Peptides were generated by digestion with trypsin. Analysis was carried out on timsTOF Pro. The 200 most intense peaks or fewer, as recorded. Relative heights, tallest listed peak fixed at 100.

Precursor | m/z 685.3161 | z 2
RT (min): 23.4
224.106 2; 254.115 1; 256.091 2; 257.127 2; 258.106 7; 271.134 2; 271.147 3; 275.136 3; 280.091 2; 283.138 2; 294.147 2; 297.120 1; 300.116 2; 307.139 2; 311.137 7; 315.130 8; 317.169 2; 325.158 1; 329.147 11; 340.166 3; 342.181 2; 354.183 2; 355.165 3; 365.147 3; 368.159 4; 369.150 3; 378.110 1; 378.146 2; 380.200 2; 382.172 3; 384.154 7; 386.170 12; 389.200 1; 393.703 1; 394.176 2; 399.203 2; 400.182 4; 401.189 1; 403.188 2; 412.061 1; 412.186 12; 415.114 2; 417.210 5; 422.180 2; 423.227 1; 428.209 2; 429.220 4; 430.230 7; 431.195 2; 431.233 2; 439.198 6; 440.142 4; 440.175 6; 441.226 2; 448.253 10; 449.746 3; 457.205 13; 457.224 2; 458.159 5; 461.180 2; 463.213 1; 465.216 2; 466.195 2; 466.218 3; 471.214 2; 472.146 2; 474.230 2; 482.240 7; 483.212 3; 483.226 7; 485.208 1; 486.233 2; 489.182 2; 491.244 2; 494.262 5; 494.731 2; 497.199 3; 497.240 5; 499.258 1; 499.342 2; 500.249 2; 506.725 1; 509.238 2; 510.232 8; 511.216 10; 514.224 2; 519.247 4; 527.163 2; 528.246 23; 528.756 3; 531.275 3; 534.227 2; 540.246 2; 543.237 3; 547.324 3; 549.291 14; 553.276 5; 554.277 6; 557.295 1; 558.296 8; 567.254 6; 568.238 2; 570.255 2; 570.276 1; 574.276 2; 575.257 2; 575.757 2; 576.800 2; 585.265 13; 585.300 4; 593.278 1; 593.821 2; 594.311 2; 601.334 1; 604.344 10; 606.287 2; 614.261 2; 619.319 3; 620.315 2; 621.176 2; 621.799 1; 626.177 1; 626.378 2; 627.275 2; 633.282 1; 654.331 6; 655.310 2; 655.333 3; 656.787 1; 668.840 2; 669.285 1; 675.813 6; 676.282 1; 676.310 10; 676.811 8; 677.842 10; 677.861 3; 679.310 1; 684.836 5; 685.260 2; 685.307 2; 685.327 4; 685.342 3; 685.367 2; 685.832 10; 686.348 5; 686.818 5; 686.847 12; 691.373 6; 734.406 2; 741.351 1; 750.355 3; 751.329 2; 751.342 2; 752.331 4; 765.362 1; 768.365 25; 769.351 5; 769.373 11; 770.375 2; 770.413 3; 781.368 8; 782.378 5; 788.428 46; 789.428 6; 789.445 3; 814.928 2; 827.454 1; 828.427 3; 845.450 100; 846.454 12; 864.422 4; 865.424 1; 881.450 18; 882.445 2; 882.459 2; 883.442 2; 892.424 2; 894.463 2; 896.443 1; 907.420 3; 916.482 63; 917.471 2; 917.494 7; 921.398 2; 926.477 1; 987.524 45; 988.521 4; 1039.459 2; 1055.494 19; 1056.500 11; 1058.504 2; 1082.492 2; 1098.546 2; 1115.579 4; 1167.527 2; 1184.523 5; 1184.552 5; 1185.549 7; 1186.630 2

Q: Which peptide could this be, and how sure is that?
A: NAEC(pam)INTAGSYR
Assignment confidence: 0.99

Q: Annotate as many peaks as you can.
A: 482.240 = y4 | 553.276 = y5 | 654.331 = y6 | 768.365 = y7 | 881.450 = y8 | 441.226 = y8²⁺ | 1055.494 = y9 | 528.246 = y9²⁺ | 1184.523 = y10 | 315.130 = b3 | 489.182 = b4 | 465.216 = y4-NH3 | 750.355 = y7-H2O | 751.342 = y7-NH3 | 864.422 = y8-NH3 | 519.247 = y9-H2O²⁺ | 1167.527 = y10-NH3 | 297.120 = b3-H2O | 472.146 = b4-NH3 | 461.180 = a4 | 676.310 = precursor-H2O²⁺ | 655.333 = y6+i | 676.811 = precursor-H2O²⁺+i | 769.373 = y7+i | 770.375 = y7+2i | 865.424 = y8-NH3+i | 882.459 = y8+i | 1056.500 = y9+i

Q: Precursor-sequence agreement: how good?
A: theoretical_mz=685.3119; error=+6.2 ppm.

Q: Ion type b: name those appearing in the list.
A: b3 and b4.

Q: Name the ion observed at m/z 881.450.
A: Identity of m/z 881.450: y8 - the last 8 residues (INTAGSYR), charge 1+.